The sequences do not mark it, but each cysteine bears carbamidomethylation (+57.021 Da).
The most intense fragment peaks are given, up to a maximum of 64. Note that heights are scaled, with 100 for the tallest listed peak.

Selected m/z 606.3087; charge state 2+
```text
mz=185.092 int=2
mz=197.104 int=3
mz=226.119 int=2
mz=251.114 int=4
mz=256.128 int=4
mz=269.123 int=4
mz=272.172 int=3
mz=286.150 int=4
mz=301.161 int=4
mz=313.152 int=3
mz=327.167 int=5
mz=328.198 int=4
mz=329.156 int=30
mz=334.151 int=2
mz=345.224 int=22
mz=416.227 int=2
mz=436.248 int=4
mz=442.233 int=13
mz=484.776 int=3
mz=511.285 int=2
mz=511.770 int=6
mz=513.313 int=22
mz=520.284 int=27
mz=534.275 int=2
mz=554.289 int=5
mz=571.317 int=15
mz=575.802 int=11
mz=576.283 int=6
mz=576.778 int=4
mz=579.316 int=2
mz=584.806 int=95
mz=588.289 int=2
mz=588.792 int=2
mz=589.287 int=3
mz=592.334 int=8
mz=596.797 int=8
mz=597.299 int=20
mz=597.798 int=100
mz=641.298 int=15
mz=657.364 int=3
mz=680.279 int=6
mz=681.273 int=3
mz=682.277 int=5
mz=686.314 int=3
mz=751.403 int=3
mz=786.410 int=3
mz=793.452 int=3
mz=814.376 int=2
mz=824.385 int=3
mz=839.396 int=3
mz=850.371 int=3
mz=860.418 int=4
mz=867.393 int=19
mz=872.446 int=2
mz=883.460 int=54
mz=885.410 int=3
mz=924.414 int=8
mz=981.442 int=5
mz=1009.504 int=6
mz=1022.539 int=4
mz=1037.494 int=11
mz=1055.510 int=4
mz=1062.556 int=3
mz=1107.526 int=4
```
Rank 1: [Carbamyl]-ERPSQPEGLR
Conf.: 99%
Precursor error: -2.1 ppm
Matched intensity: 59%
Protein match: Eukaryotic translation initiation factor 4 gamma 1 (EIF4G1, Q04637)
Location: 1196-1205
Organism: Homo sapiens
Neutral mass: 1210.603 Da
Residues the ladder does not order: S4-Q5, P6-E7
Annotated peaks: 185.092 -> int(PS), 226.119 -> int(QP), 301.161 -> a2, 313.152 -> int(PSQ), 328.198 -> y3-NH3, 329.156 -> b2, 345.224 -> y3, 442.233 -> y8 2+, 511.770 -> y9-NH3 2+, 520.284 -> y9 2+, 554.289 -> y5-NH3, 571.317 -> y5, 597.299 -> precursor-H2O 2+, 597.798 -> precursor-NH3 2+, 641.298 -> b5, 786.410 -> y7, 839.396 -> a7, 850.371 -> b7-NH3, 867.393 -> b7, 883.460 -> y8, 924.414 -> b8, 1009.504 -> a9, 1022.539 -> y9-NH3, 1037.494 -> b9

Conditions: Taxonomy: Homo sapiens. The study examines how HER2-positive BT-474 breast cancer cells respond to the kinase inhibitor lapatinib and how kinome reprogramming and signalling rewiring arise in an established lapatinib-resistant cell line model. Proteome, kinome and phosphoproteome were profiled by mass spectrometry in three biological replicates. The sample: strain: BT-474; material: cultured breast cancer cells; extract: full proteome, hydrophilic strong anion exchange fractionation; fraction: 4. The sample was digested using trypsin. Precursors were fragmented using HCD.